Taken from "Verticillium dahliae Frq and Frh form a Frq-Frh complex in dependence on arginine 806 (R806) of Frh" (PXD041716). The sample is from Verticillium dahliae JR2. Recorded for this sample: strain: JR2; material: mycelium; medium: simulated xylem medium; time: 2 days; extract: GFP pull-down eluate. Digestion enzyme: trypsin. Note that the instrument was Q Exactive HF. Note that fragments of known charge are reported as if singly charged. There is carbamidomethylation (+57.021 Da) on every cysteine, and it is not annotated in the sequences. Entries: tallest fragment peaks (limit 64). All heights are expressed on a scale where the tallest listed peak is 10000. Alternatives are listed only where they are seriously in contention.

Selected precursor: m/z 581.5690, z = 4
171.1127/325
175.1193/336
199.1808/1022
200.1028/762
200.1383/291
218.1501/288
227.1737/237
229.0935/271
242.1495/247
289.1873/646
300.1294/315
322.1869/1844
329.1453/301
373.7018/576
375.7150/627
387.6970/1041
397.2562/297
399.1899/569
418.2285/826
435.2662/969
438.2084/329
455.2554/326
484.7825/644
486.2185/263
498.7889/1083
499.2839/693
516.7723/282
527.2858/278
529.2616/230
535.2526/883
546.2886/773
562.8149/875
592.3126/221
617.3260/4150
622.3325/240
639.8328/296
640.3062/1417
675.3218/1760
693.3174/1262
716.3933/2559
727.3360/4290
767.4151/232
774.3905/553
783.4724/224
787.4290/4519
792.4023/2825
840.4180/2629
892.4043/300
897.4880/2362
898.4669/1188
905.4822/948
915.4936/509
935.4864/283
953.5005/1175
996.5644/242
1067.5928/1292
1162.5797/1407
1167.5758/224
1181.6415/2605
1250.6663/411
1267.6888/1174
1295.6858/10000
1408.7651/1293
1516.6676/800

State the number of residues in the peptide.
Residue count: 24.

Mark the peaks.
y2 (218.1501), y3 (289.1873), y4 (418.2285), y5 (546.2886), y6 (617.3260), y7 (716.3933), y8 (787.4290), y9 (915.4936), b8^2 (375.7150), b9 (897.4880), b10 (996.5644), b10^2 (498.7889), b11 (1067.5928), b12^2 (562.8149), b13 (1181.6415), b14 (1295.6858), b15 (1408.7651), y2-18 (200.1383), y5-17 (529.2616), y9-17 (898.4669), b14-17^2 (639.8328), a14 (1267.6888), LG internal (171.1127), QA internal (200.1028), GGN internal (229.0935), IQ internal (242.1495), AGGN internal (300.1294), AQE internal (329.1453)

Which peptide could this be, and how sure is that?
KLGGTVHGFVAGGNIQAVAQEAAK
Certainty: firm, 99%

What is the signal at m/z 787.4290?
The m/z 787.4290 peak is y8, meaning the last 8 residues (AVAQEAAK), charge 1+.

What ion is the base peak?
That's b14 at m/z 1295.6858, in other words the first 14 residues (KLGGTVHGFVAGGN), charge 1+.

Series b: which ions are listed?
b8, b9, b10, b11, b12, b13, b14 and b15.